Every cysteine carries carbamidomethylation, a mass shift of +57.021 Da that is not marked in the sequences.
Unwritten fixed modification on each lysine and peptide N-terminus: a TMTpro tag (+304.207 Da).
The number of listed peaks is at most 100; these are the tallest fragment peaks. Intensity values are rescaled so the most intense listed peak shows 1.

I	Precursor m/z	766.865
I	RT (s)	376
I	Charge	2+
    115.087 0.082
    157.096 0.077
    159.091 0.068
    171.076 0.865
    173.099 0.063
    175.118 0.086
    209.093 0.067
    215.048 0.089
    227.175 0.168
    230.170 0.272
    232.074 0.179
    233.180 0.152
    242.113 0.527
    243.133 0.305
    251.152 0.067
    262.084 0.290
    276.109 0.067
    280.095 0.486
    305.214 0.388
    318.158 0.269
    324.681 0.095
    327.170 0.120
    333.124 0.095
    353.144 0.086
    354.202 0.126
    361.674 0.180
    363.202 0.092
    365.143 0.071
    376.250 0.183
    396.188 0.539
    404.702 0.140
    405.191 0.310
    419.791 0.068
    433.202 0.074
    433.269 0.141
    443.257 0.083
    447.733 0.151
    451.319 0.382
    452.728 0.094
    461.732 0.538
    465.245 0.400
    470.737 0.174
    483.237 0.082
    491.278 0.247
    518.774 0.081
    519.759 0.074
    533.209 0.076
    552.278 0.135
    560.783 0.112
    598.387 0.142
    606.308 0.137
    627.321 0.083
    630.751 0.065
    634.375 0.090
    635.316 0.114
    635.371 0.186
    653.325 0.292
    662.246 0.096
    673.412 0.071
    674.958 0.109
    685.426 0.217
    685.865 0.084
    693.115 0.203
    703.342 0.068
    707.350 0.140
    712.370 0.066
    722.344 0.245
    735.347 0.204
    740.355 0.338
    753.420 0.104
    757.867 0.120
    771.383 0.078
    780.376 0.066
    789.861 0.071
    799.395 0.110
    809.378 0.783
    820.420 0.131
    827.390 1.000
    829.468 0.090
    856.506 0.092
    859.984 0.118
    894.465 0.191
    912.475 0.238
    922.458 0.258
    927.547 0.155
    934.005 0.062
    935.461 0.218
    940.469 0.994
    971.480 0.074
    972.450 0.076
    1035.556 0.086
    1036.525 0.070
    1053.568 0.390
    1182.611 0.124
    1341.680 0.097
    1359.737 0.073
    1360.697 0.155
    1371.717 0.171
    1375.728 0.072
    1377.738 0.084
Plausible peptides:
- CSTSSLLEACT [very high, 99%]
Mods: only the fixed ones | Calculated mass: 1531.7183 Da | Share of listed intensity explained: 37% | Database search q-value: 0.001 | Cleavage: one end was not made by the enzyme | Order not fixed by the main ion series: C10-T11
Matched peaks: b5 at 827.390, b6 at 940.469, b5-H2O at 809.378, y2 at 280.095, b1 at 465.245, b7 at 1053.568, tag ion at 305.214, b4 at 740.355, b3 at 653.325, y2-H2O at 262.084, b6-H2O at 922.458, b4-H2O at 722.344, a6 at 912.475, b2 at 552.278, b8 at 1182.611, p-H2O²⁺ at 757.867, b3-H2O at 635.316, a5 at 799.395, y3-H2O at 333.124, b7-H2O at 1035.556

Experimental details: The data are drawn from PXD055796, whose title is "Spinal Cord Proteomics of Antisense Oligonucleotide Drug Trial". The sample material stems from Homo sapiens. Recorded for this sample: run type: fraction series; material: spinal cord tissue; extract: high-pH reversed-phase peptide fraction; fraction: 60. Enzyme used for proteolysis: trypsin. Acquisition: HCD on Orbitrap Astral.